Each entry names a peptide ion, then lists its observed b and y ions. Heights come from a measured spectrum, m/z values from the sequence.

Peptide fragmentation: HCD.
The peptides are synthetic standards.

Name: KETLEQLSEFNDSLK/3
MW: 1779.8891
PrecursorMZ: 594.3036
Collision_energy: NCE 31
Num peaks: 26
147.113 100 y1
258.145 8 b2
260.197 9 y2
301.163 10 b5^2+
347.229 10 y3
359.193 5 b3
362.187 4 y6^2+
365.193 10 b6^2+
462.256 8 y4
465.251 4 b8^2+
470.225 6 y8^2+
472.277 19 b4
529.772 5 b9^2+
576.299 52 y5
601.319 45 b5
723.367 43 y6
729.378 26 b6
842.462 15 b7
852.410 27 y7
929.494 8 b8
939.442 39 y8
1052.526 10 y9
1058.536 7 b9
1180.584 1 y10
1205.605 1 b10
1309.627 2 y11

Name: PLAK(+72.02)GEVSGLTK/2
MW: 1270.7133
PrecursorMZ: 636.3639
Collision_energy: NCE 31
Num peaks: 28
147.113 48 y1
211.144 100 b2
248.160 47 y2
282.181 57 b3
361.245 4 y3
384.219 3 b7^2+
418.266 16 y4
427.735 2 b8^2+
456.245 7 b9^2+
482.297 27 b4
495.777 14 y9^2+
505.298 28 y5
531.295 12 y10^2+
539.319 5 b5
563.311 4 b11^2+
587.838 10 y11^2+
604.366 18 y6
668.361 10 b6
733.409 4 y7
767.430 9 b7
790.430 87 y8
854.462 1 b8
911.483 9 b9
990.547 44 y9
1024.567 6 b10
1061.584 97 y10
1125.615 4 b11
1174.668 24 y11

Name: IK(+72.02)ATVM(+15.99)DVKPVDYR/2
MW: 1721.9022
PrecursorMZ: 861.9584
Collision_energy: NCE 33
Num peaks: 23
175.119 8 y1
314.207 36 b2
338.182 100 y2
385.245 21 b3
453.209 4 y3
486.292 9 b4
552.278 1 y4
569.782 2 y9^2+
585.361 4 b5
619.316 2 y10^2+
649.330 42 y5
669.840 3 y11^2+
705.358 4 y12^2+
777.425 14 y6
805.416 2 y13^2+
847.423 2 b7
876.494 23 y7
991.521 15 y8
1138.556 14 y9
1237.625 5 y10
1338.672 8 y11
1385.734 4 b12
1409.709 12 y12

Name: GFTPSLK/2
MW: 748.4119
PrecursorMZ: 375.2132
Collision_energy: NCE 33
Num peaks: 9
147.113 63 y1
205.097 49 b2
222.644 21 y4^2+
260.197 49 y2
273.168 1 y5^2+
306.145 7 b3
347.229 49 y3
444.282 100 y4
545.329 49 y5

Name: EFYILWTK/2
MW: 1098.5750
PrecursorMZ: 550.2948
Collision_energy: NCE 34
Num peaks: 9
147.113 22 y1
248.160 68 y2
277.118 19 b2
434.240 69 y3
440.182 4 b3
547.324 100 y4
660.408 50 y5
823.471 40 y6
970.540 2 y7